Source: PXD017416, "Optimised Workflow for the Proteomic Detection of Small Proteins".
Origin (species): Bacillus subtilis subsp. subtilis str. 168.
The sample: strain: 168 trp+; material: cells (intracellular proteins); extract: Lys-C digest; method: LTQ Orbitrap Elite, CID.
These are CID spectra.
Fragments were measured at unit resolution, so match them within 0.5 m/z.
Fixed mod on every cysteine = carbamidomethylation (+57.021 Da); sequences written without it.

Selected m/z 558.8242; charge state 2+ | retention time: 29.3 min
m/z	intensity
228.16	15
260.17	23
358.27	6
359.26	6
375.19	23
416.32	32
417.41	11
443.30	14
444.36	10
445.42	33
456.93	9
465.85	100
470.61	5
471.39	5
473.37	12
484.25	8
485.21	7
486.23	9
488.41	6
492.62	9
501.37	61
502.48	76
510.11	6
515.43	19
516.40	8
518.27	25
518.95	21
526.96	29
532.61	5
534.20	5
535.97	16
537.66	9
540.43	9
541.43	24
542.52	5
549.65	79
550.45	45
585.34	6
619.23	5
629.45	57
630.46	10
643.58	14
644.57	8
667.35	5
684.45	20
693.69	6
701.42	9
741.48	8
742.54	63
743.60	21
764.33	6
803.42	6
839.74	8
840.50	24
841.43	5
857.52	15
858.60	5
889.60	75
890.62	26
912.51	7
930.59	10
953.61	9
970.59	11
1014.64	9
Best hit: LNM[Oxidation]LNVGVIK [99%]
Modified residues: oxidation on M3
Theoretical neutral mass: 1115.6373 Da
Error: -3.1 ppm
Intensity explained: 57%
Bonds covered: 8 of 9
Protein: UPF0435 protein YfkK (yfkK, O35019)
Residues: 20-29
Precursor neutral mass: 1115.634 Da
Matched peaks: [(228.16, "b2"), (260.17, "y2"), (358.27, "b3-NH3"), (375.19, "b3"), (416.32, "y4"), (417.41, "y4+i"), (445.42, "y8(2+)"), (471.39, "b4-NH3"), (488.41, "b4"), (502.48, "y9(2+)"), (515.43, "y5"), (516.40, "y5+i"), (549.65, "precursor-H2O(2+)"), (585.34, "b5-NH3"), (629.45, "y6"), (630.46, "y6+i"), (684.45, "b6-NH3"), (701.42, "b6"), (741.48, "b7-NH3"), (742.54, "y7"), (743.60, "y7+i"), (840.50, "b8-NH3"), (841.43, "b8-NH3+i"), (857.52, "b8"), (858.60, "b8+i"), (889.60, "y8"), (890.62, "y8+i"), (953.61, "b9-NH3"), (970.59, "b9")]